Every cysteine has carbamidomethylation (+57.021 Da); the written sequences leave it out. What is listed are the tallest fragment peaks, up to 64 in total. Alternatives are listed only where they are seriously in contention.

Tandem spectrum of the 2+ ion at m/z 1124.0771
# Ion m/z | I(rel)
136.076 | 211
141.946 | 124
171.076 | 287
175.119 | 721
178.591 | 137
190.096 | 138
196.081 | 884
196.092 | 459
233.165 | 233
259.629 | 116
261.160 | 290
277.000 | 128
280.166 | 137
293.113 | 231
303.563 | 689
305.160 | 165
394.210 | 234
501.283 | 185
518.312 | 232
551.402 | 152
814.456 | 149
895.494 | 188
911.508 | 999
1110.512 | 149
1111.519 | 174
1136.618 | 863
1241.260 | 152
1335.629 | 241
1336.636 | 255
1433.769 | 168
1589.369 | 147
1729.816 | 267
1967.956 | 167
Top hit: FLYEDQTGRPQPPAQPVFR as its M+1 isotope [90%]
PTMs: none | Molecular formula: C103H152N28O29 | Monoisotopic mass: 2245.1280 Da | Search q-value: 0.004 | From protein: Collagen alpha-2(XI) chain (COL11A2, A0A9L0SVZ6) | Location: 122-140 | Organism: Equus caballus | Order not shown by the fragments: F1-L2, Y3-R9, P10-Q11, P13-Q15, P16-F18
Peak labels:
175.119 → y1
518.312 → y4
814.456 → y7
911.508 → y8
1136.618 → y10
261.160 → b2
1110.512 → b9
1335.629 → b11
305.160 → y2-NH3
501.283 → y4-NH3
1433.769 → y13-NH3
1967.956 → y17-H2O
233.165 → a2
293.113 → YE internal
394.210 → QPPA internal
136.076 → immonium Y
1111.519 → b9 isotope
1336.636 → b11 isotope

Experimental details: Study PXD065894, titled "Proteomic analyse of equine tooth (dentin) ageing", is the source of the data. Source species: Equus caballus. Sample conditions: material: dentin. Cleavage enzyme: trypsin. Data acquired on Q Exactive HF.